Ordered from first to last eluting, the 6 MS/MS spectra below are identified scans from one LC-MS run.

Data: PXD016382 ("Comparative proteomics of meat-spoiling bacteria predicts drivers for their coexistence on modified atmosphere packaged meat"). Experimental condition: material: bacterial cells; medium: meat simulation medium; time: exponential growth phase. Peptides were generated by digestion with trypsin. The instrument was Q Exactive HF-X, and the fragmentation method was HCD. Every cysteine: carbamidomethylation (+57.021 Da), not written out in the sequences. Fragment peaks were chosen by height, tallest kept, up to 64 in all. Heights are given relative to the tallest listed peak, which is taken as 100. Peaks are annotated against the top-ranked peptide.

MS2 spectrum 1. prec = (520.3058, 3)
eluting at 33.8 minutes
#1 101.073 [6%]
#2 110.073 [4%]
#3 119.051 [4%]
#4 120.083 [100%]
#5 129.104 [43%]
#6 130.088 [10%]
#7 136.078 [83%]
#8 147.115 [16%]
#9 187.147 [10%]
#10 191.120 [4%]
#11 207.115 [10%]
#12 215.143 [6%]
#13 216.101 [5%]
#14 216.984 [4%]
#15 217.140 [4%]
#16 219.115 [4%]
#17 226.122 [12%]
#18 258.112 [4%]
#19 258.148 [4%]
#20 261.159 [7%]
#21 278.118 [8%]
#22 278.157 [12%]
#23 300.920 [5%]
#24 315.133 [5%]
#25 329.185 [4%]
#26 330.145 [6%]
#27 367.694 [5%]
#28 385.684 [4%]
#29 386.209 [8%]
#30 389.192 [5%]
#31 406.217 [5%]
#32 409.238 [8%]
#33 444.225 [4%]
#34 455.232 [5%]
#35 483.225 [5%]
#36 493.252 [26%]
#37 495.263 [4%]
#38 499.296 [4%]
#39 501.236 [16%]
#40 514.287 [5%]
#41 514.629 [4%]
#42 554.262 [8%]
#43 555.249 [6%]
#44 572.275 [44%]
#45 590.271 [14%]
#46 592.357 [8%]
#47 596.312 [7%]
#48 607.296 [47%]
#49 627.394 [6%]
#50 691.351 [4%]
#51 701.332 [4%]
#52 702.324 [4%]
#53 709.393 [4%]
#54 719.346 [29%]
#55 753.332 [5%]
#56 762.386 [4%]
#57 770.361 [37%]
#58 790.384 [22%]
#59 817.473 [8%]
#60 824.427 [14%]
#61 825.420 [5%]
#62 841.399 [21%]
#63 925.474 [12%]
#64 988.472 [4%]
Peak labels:
y1 +K: 147.12
y2 +N: 261.16
y5 +FAI: 592.36
y7 +PQ: 817.47
y7^2: 409.24
b4: 386.21
b5 +L: 499.30
b6 +K: 627.39
y1-H2O: 129.10
y1-NH3: 130.09
int(GEA): 258.11
Imm-Q: 101.07
Imm-F: 120.08
Sequence: KGEALKNPQFAINK as its M+1 isotope 90%
Calculated monoisotopic mass: 1556.8675 Da; Share of listed intensity explained: 28%; Backbone bonds with an ion: 7 of 13; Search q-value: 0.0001; Protein: DNA topoisomerase (CKN69_12530, A0A7Z8G4C2); Protein's organism: Carnobacterium divergens

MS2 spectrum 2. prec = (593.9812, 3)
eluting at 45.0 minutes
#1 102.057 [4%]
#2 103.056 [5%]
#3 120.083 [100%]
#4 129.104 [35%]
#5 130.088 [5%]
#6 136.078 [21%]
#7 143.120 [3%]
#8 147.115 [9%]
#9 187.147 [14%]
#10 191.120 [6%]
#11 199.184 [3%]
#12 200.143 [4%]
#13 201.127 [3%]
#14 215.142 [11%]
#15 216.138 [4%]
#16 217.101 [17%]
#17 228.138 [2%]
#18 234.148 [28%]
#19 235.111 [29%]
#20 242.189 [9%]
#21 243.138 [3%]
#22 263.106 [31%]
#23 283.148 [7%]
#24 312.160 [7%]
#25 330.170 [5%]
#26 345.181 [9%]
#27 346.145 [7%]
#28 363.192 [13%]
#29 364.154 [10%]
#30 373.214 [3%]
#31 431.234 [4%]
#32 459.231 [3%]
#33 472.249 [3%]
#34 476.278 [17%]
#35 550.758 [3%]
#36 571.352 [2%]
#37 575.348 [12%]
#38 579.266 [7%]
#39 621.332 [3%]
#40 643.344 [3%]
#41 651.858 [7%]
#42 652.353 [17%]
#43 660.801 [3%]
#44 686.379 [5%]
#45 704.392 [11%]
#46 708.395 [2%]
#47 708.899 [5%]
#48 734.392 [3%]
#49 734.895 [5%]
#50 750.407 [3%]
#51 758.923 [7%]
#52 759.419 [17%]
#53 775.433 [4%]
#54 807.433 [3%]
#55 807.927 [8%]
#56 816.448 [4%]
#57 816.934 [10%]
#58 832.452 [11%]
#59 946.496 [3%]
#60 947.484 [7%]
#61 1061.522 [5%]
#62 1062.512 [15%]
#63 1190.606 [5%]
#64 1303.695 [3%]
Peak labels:
y1 +K: 147.12
y2 +S: 234.15
y3 +E: 363.19
y4 +I: 476.28
y5 +V: 575.35
y6 +E: 704.39
y7 +A: 775.43
y8 +G: 832.45
y9 +N[+0.9840]: 947.48
y10 +D: 1062.51
y11 +K: 1190.61
y12 +L: 1303.70
y12^2: 652.35
y13^2 +I: 708.90
y14^2 +T: 759.42
y15^2 +D: 816.93
b2 +FD: 263.11
b3 +T: 364.15
y1-H2O: 129.10
y1-NH3: 130.09
y2-H2O: 216.14
y3-H2O: 345.18
y6-H2O: 686.38
y12-H2O^2: 643.34
y14-H2O^2: 750.41
y15-H2O^2: 807.93
b3-H2O: 346.15
b4-H2O: 459.23
a2: 235.11
int(TI-CO): 187.15
int(TI): 215.14
int(LK): 242.19
int(IE): 243.14
int(DTI-H2O): 312.16
int(DTI): 330.17
int(LKDN[+0.9840]): 472.25
Imm-E: 102.06
Imm-F: 120.08
Sequence: FDTILKDN[+0.9840]GAEVIESK 98%
Calculated monoisotopic mass: 1778.8938 Da; Share of listed intensity explained: 78%; Backbone bonds with an ion: 15 of 15; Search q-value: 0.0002; Protein: Small ribosomal subunit protein bS6 (rpsF, A0A2R8A4M3); Protein's organism: Carnobacterium divergens

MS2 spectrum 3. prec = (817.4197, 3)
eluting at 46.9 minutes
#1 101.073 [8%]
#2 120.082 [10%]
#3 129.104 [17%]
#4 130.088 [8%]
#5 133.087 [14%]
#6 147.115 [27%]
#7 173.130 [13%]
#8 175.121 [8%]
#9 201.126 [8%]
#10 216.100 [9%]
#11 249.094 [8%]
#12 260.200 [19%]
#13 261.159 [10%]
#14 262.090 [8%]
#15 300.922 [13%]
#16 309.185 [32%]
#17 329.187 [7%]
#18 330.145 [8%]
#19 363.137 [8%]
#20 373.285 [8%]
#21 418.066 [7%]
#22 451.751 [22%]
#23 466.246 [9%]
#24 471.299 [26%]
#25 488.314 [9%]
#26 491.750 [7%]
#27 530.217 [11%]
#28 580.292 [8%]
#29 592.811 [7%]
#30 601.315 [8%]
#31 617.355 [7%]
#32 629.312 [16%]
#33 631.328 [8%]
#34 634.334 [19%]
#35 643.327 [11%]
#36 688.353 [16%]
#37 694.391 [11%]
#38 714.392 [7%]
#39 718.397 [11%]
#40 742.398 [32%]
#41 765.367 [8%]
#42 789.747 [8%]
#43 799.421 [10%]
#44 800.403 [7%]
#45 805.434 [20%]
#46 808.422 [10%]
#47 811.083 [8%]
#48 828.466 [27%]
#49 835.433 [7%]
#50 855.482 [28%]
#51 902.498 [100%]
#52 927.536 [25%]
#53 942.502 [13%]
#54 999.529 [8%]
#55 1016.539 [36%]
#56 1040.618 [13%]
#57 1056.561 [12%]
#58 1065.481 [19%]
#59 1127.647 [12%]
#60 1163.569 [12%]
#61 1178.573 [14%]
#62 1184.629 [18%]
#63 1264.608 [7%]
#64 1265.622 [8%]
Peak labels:
y1 +K: 147.12
y2 +L: 260.20
y3 +I: 373.29
y4 +D: 488.31
y5 +E: 617.36
y5^2: 309.19
y6 +T: 718.40
y7 +S: 805.43
y8 +P: 902.50
y8^2: 451.75
y9 +N: 1016.54
y10 +M[+15.9949]: 1163.57
y11 +T: 1264.61
b2 +SL: 201.13
b4 +GA: 329.19
b5 +H: 466.25
b6 +Y: 629.31
b7 +I: 742.40
b8 +I: 855.48
b10 +SG: 999.53
b11 +G: 1056.56
b12 +Q: 1184.63
b12^2: 592.81
y1-H2O: 129.10
y1-NH3: 130.09
b13-H2O^2: 634.33
b15-NH3^2: 765.37
a2: 173.13
a6: 601.32
p-NH3^3: 811.08
int(TM[+15.9949]): 249.09
int(M[+15.9949]N): 262.09
int(SGGQ): 330.15
int(TM[+15.9949]N): 363.14
int(PSTED): 530.22
Imm-Q: 101.07
y11 13C: 1265.62
Sequence: SLGAHYIISGGQTM[+15.9949]NPSTEDILK as its M+2 isotope 99%
Calculated monoisotopic mass: 2447.2002 Da; Share of listed intensity explained: 64%; Backbone bonds with an ion: 19 of 22; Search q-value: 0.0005

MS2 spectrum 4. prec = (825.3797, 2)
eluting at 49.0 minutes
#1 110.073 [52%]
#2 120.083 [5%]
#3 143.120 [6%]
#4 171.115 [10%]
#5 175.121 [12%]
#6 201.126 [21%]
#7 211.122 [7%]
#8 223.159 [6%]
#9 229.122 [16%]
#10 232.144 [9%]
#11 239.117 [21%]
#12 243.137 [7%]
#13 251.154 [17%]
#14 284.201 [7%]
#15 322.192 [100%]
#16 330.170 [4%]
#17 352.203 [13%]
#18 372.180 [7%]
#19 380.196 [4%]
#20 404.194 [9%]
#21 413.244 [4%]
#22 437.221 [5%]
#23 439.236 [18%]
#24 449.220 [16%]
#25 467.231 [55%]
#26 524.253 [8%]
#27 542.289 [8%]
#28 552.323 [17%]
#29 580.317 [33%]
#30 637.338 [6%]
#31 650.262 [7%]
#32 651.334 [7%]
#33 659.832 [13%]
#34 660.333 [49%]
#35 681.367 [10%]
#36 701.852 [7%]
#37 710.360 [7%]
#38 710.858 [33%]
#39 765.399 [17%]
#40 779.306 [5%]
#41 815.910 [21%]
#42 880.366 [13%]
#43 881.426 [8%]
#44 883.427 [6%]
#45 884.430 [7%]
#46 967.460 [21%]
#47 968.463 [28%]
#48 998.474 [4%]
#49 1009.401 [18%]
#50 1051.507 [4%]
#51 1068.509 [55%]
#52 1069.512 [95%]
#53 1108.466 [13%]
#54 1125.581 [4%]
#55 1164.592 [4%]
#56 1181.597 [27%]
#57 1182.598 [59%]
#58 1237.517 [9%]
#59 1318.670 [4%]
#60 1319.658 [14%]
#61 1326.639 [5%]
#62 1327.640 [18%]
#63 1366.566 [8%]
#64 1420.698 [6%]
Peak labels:
y1 +R: 175.12
y2 +G: 232.14
y4 +GD: 404.19
y6 +MN[+0.9840]: 650.26
y7 +E: 779.31
y8 +T: 880.37
y9 +E: 1009.40
y10 +V: 1108.47
y11 +E: 1237.52
y12 +E: 1366.57
b2 +AV: 171.12
b3 +I: 284.20
b4 +E: 413.24
b5 +E: 542.29
a2: 143.12
Sequence: AVIEEVETEMN[+0.9840]GDGR 85%; or other 15%
Calculated monoisotopic mass: 1648.7250 Da; Share of listed intensity explained: 12%; Backbone bonds with an ion: 11 of 14; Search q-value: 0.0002; Protein: Phosphoglucosamine mutase (glmM, A0A2R7ZWE5); Protein's organism: Carnobacterium divergens

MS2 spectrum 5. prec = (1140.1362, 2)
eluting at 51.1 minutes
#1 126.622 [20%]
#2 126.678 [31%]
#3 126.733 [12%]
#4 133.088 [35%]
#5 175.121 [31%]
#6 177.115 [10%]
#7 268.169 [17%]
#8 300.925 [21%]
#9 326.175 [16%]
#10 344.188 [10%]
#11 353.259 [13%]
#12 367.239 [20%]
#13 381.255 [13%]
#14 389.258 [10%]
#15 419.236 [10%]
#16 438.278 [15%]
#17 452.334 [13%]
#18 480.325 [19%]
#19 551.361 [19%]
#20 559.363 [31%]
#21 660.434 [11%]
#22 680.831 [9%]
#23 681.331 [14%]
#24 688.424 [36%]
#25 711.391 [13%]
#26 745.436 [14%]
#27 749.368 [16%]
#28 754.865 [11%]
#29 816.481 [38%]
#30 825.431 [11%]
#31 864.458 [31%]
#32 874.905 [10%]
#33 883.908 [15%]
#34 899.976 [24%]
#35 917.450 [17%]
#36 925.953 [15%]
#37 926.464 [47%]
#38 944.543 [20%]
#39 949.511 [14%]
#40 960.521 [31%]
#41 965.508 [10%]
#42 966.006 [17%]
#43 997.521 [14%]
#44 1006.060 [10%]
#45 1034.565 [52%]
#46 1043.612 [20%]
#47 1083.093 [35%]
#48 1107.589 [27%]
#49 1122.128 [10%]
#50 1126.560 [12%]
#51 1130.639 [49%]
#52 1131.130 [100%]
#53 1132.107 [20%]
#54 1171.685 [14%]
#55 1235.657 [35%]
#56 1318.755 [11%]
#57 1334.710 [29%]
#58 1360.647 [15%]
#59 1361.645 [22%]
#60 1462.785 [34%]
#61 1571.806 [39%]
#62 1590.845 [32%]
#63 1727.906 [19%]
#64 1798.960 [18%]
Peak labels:
y1 +R: 175.12
y3 +TI: 389.26
y5 +GL: 559.36
y7 +GE: 745.44
y10 +GSA: 960.52
y11 +F: 1107.59
y12 +Q: 1235.66
y13 +V: 1334.71
y16 +HQQ: 1727.91
y16^2: 864.46
y17 +A: 1798.96
y17^2: 899.98
y18^2 +V: 949.51
y19^2 +L: 1006.06
y20^2 +G: 1034.57
y21^2 +P: 1083.09
b3 +LPG: 268.17
b4 +L: 381.26
b5 +V: 480.33
b6 +A: 551.36
b7 +H: 688.42
b8 +Q: 816.48
b9 +Q: 944.54
b10 +V: 1043.61
b11 +Q: 1171.69
b12 +F: 1318.76
b14 +GS: 1462.79
b16 +AG: 1590.85
a4: 353.26
p-H2O^2: 1130.64
p-NH3^2: 1131.13
int(PGLV): 367.24
int(PGLVA): 438.28
Sequence: LPGLVAHQQVQFGSAGEGLTIR as its M+1 isotope 99%
Calculated monoisotopic mass: 2277.2230 Da; Share of listed intensity explained: 63%; Backbone bonds with an ion: 18 of 21; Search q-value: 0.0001; Protein: 4-hydroxy-tetrahydrodipicolinate reductase (dapB, A0AAW8RC32); Protein's organism: Carnobacterium divergens

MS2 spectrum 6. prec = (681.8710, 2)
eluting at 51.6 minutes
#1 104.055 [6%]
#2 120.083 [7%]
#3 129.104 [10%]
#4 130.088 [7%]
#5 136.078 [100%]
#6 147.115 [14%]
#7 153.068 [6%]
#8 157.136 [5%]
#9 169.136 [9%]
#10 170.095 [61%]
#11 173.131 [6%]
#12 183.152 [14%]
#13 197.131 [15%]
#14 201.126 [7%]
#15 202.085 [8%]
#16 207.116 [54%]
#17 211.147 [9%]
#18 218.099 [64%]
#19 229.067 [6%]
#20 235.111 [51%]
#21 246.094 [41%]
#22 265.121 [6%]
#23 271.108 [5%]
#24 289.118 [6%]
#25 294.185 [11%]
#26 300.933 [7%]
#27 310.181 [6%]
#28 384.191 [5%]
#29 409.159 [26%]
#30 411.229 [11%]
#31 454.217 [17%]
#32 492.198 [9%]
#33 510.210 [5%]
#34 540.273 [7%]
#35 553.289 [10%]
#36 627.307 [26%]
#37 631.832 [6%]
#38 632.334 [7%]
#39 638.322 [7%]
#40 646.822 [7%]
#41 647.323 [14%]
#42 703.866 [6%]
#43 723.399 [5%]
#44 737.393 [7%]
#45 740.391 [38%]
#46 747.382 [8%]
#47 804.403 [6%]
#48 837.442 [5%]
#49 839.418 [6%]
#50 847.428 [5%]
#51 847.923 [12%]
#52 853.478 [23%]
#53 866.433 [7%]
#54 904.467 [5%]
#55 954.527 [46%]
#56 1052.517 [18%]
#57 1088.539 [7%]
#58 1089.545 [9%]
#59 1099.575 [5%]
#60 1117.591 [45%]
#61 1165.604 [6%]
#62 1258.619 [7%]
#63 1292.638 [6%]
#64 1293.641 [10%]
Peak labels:
y1 +K: 147.12
y5: 638.32
y6 +V: 737.39
y7 +E: 866.43
y8 +W: 1052.52
y9 +I: 1165.60
y10^2 +P: 631.83
b2 +VP: 197.13
y1-H2O: 129.10
y1-NH3: 130.09
a2: 169.14
Imm-Y: 136.08
y10^2 13C: 632.33
Sequence: VPIWEVAYQEK as its M+1 isotope 95%
Calculated monoisotopic mass: 1360.7027 Da; Share of listed intensity explained: 22%; Backbone bonds with an ion: 7 of 10; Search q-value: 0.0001